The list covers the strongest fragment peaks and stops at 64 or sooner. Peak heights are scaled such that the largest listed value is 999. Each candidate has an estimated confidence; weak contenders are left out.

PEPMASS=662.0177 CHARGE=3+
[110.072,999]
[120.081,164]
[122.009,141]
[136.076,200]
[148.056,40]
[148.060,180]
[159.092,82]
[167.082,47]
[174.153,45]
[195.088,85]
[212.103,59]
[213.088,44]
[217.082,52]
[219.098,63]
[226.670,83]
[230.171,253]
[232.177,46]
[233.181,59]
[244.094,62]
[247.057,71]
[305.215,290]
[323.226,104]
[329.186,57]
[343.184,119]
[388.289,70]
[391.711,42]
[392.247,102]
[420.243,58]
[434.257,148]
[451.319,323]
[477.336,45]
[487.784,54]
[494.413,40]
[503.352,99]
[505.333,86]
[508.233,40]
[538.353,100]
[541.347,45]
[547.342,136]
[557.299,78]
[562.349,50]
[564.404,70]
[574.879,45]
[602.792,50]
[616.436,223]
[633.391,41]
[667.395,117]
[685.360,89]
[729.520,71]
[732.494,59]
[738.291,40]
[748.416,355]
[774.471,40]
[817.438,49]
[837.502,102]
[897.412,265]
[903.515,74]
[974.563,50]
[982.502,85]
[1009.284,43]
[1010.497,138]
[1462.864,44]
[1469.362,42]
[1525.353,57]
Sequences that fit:
  [+304.2071]-SLQDC[+45.9877]LHGIESK[+304.2071]: 99%
Chemical formula: C72[13C]14H144N18[15N]4O26S2 | Calculated mass: 1983.0415 Da | Order taken from the database: none
Assigned peaks: 110.072 -> immonium H | 195.088 -> HG internal | 217.082 -> ES internal | 244.094 -> QD internal | 305.215 -> cleaved tag | 392.247 -> b1 | 451.319 -> y1 | 477.336 -> a2 | 487.784 -> y6^2+ | 505.333 -> b2 | 538.353 -> y2 | 602.792 -> b8^2+ | 633.391 -> b3 | 667.395 -> y3 | 748.416 -> b4 | 837.502 -> y5 | 897.412 -> b5 | 974.563 -> y6 | 982.502 -> a6 | 1010.497 -> b6

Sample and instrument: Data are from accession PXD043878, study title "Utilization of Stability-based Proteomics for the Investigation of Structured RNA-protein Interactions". Source species: Homo sapiens. Sample conditions: strain: LNCaP; material: nuclear lysate. The proteins underwent trypsin digestion. Mass spectrometer: Orbitrap Exploris 480. Fragmentation method: HCD.